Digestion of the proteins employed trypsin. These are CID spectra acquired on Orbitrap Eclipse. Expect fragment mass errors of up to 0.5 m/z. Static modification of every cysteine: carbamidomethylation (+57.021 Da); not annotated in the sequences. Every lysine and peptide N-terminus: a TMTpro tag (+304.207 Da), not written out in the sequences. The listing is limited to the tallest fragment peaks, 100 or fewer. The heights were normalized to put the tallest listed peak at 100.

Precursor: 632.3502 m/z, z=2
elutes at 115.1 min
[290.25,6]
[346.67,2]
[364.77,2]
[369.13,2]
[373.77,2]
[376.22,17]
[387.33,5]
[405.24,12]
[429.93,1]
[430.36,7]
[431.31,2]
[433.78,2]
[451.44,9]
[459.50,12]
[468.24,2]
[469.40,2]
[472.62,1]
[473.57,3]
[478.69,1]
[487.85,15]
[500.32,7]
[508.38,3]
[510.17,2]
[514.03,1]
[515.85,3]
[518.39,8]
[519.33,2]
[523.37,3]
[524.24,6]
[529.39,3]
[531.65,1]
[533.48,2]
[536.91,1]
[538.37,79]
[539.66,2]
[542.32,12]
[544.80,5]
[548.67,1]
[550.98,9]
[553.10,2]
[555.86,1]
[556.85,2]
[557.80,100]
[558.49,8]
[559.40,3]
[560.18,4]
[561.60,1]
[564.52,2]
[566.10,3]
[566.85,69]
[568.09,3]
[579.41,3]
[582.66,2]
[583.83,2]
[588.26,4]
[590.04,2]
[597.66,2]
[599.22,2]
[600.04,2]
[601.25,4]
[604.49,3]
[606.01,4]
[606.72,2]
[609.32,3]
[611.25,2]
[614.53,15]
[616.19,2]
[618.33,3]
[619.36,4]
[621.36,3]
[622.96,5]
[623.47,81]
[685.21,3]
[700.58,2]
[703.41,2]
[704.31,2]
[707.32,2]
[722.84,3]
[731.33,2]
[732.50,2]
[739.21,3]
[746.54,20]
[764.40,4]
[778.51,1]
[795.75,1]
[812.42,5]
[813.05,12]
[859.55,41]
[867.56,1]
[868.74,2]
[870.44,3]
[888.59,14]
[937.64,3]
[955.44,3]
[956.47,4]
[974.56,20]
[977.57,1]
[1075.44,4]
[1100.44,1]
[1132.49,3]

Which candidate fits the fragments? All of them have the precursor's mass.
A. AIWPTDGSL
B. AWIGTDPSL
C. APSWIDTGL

The answer is C, APSWIDTGL.

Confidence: 0.99
Fragment matches: precursor-H2O++ = 623.47, b5+ = 859.55, b4+ = 746.54, b6+ = 974.56, b1+ = 376.22, y8+ = 888.59, b3-H2O+ = 542.32, y4+ = 405.24, y5+ = 518.39, y5-H2O+ = 500.32, y3+ = 290.25, y4-H2O+ = 387.33, y8-H2O+ = 870.44, y5+ isotope = 519.33